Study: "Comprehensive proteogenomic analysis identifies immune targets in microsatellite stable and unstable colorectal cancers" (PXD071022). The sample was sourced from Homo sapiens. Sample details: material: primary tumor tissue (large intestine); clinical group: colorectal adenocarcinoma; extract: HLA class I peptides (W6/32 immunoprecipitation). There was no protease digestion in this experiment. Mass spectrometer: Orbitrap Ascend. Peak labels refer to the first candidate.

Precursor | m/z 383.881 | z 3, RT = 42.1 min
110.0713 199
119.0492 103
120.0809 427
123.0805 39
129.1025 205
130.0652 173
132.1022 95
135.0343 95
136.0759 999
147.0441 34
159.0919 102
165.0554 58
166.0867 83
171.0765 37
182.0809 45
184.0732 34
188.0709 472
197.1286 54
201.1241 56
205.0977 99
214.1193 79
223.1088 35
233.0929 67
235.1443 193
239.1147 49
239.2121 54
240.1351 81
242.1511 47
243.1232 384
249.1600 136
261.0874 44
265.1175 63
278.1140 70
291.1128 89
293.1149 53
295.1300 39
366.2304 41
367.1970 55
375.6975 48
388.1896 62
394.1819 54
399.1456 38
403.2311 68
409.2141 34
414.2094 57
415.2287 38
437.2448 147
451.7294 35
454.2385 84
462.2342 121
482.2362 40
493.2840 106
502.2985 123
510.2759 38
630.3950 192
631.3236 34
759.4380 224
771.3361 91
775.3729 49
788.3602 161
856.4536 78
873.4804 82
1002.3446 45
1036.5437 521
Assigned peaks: 132.1022 y1 +L, 403.2311 y3 +RD, 502.2985 y4 +V, 630.3950 y5 +K, 759.4380 y6 +E, 873.4804 y7 +N, 437.2448 y7^2, 1036.5437 y8 +Y, 856.4536 y7-NH3, 249.1600 a2, 136.0759 Y immonium
Proposed sequence: IYNEKVRDL
Probability: 99%
Competing matches: -
Modified residues: none
Molecular formula: C51H84N14O16
Theoretical neutral mass: 1148.6190 Da
Share of listed intensity explained: 35%
Backbone bonds with an ion: 7 of 8
Observed mass: 1148.621 Da